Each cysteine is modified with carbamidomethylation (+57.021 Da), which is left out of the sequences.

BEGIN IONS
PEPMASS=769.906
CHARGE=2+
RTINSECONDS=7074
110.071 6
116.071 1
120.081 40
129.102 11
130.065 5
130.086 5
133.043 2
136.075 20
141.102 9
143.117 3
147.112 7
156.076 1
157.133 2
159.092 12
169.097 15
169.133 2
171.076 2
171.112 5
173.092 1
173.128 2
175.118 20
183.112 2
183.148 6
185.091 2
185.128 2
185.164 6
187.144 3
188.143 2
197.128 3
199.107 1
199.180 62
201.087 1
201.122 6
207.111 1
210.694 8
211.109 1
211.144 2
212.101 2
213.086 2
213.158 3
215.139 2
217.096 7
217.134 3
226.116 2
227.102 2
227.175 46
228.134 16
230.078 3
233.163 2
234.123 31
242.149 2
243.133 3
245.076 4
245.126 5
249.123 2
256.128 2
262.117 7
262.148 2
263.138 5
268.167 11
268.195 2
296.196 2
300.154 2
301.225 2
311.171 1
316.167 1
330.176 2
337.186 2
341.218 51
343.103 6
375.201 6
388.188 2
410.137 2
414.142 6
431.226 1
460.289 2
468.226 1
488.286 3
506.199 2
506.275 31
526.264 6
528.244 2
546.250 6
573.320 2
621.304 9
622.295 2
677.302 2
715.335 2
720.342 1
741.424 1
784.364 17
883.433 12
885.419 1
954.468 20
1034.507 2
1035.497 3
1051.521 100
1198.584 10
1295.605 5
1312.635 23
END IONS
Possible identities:
#1 IINFPAVYDMLSR (very high, 99%)
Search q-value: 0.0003
Marked peaks: {"imm F": 120.081, "imm Y": 136.075, "PA-CO internal": 141.102, "AV-CO internal": 143.117, "PA internal": 169.097, "AV internal": 171.112, "LS-CO internal": 173.128, "y1+": 175.118, "LS-H2O internal": 183.112, "a2+": 199.180, "LS internal": 201.122, "b2+": 227.175, "IN internal": 228.134, "NF-CO internal": 234.123, "y2-NH3+": 245.126, "NF internal": 262.117, "y2+": 262.148, "VY internal": 263.138, "PAV internal": 268.167, "FPA internal": 316.167, "b3+": 341.218, "INF internal": 375.201, "YDM internal": 410.137, "PAVY internal": 431.226, "a4+": 460.289, "b4+": 488.286, "y4+": 506.275, "y9++": 526.264, "PAVYD internal": 546.250, "y5+": 621.304, "y6+": 784.364, "y7+": 883.433, "y8+": 954.468, "y9+": 1051.521, "y10+": 1198.584, "y11-NH3+": 1295.605, "y11+": 1312.635}

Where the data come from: Conditions of this sample: organism: human gut metagenome; material: feces. Digestion: trypsin. Spectra from Q Exactive HF.